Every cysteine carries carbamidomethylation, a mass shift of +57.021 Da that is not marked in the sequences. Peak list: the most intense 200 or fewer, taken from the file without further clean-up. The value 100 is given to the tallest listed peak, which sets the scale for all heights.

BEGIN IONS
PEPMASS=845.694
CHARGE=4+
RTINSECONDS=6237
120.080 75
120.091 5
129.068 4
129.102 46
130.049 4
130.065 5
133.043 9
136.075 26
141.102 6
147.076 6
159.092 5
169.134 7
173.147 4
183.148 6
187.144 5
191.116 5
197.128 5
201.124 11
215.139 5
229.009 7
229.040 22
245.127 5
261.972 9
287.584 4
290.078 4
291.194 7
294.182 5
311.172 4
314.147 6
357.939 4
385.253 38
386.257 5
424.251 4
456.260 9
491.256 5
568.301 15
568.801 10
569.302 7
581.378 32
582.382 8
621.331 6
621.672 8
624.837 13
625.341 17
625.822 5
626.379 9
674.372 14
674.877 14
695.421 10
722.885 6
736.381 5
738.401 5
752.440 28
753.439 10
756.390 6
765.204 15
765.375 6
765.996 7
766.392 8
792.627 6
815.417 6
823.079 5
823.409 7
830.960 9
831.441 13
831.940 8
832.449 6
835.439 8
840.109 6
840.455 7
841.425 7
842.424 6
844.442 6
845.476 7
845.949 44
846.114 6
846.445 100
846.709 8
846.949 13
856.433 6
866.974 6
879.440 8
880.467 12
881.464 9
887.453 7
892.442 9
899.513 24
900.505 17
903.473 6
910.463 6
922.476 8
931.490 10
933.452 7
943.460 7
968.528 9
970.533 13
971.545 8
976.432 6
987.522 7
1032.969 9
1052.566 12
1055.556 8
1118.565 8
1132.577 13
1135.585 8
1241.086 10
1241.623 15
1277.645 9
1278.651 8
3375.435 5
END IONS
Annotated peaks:
* 120.080 = F immonium
* 133.043 = C(cam) immonium
* 136.075 = Y immonium
* 291.194 = y5++
* 294.182 = int. PVP
* 311.172 = int. NPV
* 314.147 = int. GQQ
* 385.253 = y3
* 386.257 = y3 isotope
* 568.301 = b10++
* 568.801 = b10++ isotope
* 569.302 = b10++ 2nd isotope
* 581.378 = y5
* 582.382 = y5 isotope
* 624.837 = b11++
* 625.341 = b11++ isotope
* 674.372 = b12++
* 674.877 = b12++ isotope
* 695.421 = y6
* 752.440 = y7
* 753.439 = y7 isotope
* 830.960 = b15++
* 841.425 = precursor-NH3++++
* 880.467 = b16++
* 899.513 = y8
* 922.476 = b17-NH3++
* 970.533 = y9
* 1118.565 = b10-NH3
* 1135.585 = b10
* 1277.645 = y11
* 1278.651 = y11 isotope
Top candidate: KARFPAETYALVGQQVTLECFAFGNPVPRI, 0.90
Modified residues: only the fixed ones
Molecular formula: C155H239N41O42S
Explained intensity: 38%
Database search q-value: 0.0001
From protein: Contactin-2 (CNTN2, Q02246)
Residues: 242-271
Taxon: Homo sapiens
Neutral mass: 3378.747 Da
Stretches of unproven order: K1-A10, G13-Q15, T17-E19, C20-F21, P26-V27, P28-I30

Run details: In terms of species, the sample is from Homo sapiens. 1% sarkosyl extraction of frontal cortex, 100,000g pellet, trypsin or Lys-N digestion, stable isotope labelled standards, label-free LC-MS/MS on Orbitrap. Experimental condition: material: frontal cortex; clinical group: Alzheimer's disease. Enzyme: Lys-N. Recorded with HCD fragmentation (instrument: Orbitrap Eclipse).